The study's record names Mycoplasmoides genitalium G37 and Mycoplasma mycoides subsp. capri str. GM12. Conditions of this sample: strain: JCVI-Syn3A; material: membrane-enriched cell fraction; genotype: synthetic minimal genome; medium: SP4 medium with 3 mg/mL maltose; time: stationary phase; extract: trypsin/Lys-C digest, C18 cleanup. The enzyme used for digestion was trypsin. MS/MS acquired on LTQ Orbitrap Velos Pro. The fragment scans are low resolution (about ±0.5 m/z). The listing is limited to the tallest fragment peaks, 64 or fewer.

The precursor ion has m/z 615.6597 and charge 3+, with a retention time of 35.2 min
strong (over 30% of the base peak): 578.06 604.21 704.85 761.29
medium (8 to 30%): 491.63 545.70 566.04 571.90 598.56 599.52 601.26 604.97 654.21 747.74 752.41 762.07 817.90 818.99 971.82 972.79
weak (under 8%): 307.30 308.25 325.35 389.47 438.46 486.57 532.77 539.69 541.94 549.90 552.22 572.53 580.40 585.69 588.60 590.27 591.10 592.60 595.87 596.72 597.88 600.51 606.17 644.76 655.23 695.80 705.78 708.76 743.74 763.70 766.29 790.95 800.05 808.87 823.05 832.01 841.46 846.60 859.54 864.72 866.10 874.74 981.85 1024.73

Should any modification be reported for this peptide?
None.

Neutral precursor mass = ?
1843.957 Da, which is the difference m/z − 1.00728 multiplied by 3.

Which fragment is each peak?
y8++: 491.63
y14+++: 545.70
b10++: 549.90
y15+++: 578.06
y11++: 654.21
y12++: 704.85
y13++: 761.29
y14++: 817.90
y15++: 866.10

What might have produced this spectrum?
NPLLTHSTPHWEIATK
Posterior probability: 0.99

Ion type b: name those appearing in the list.
b10.

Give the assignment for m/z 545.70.
At m/z 545.70: y14+++, corresponding to the last 14 residues (LLTHSTPHWEIATK), charge 3+.

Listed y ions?
y8, y11, y12, y13, y14 and y15.

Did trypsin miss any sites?
No.